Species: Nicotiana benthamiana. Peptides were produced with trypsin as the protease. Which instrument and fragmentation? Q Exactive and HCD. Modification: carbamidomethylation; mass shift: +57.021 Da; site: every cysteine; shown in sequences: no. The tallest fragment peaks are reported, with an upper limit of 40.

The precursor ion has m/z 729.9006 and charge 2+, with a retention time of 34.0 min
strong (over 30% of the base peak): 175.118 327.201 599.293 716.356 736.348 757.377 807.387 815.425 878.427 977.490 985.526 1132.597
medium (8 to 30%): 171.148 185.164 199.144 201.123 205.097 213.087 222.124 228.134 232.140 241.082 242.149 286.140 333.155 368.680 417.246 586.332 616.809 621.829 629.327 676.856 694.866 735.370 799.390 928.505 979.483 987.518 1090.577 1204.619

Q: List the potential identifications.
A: VVQFGIVSPDEIR, firm

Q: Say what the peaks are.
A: 171.148 [a_2]; 175.118 [y_1]; 199.144 [b_2]; 327.201 [b_3]; 417.246 [y_3]; 621.829 [y_11-H2O^2]; 629.327 [y_5]; 716.356 [y_6]; 815.425 [y_7]; 928.505 [y_8]; 985.526 [y_9]; 1132.597 [y_10]
Another precursor seems to contribute: FGQEEETYNIVAAHGYFGR [z=3] - 205.097 [b_2]; 232.140 [y_2]; 333.155 [b_3]; 599.293 [y_5]; 736.348 [y_6]; 807.387 [y_7]; 878.427 [y_8]; 977.490 [y_9]; 1090.577 [y_10]; 1204.619 [y_11]